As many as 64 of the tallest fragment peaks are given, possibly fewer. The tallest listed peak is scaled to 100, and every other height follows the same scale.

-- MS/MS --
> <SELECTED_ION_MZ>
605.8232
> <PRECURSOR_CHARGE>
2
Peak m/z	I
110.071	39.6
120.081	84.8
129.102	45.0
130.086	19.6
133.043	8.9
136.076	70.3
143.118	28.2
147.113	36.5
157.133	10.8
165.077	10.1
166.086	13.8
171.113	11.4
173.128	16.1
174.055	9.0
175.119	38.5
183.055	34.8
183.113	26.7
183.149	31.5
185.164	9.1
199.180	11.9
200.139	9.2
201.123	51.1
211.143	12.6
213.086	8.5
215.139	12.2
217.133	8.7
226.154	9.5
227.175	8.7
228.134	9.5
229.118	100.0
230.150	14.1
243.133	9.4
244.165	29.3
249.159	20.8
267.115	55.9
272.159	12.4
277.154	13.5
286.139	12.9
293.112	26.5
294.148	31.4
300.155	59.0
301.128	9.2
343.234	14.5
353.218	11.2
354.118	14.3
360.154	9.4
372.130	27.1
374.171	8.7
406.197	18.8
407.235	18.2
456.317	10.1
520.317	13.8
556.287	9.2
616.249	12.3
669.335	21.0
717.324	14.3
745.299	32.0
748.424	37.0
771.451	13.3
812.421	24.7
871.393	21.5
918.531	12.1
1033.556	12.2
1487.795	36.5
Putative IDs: {"IDAVYELLM(ox)K": "99%"}
Modifications: oxidation on M9
Calculated monoisotopic mass: 1209.6315 Da
Precursor neutral mass: 1209.632 Da
Residues whose order the peaks leave open: I1-D2, Y5-E6
Peak labels: 147.11: y1, 294.15: y2, 407.24: y3, 520.32: y4, 812.42: y6, 229.12: b2, 300.16: b3, 129.10: y1-H2O, 130.09: y1-NH3, 230.15: y2-CH4SO, 343.23: y3-CH4SO, 456.32: y4-CH4SO, 748.42: y6-CH4SO, 918.53: y8-CH4SO, 1033.56: y9-CH4SO, 201.12: a2, 272.16: a3, 286.14: int. DAV, 406.20: int. YEL, 136.08: imm. Y

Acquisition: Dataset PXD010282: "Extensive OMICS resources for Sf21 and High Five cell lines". Species listed for the study: Spodoptera frugiperda and Trichoplusia ni. Digestion: trypsin. Multiply charged fragments may be listed at their singly charged m/z, since the data were charge-deconvoluted.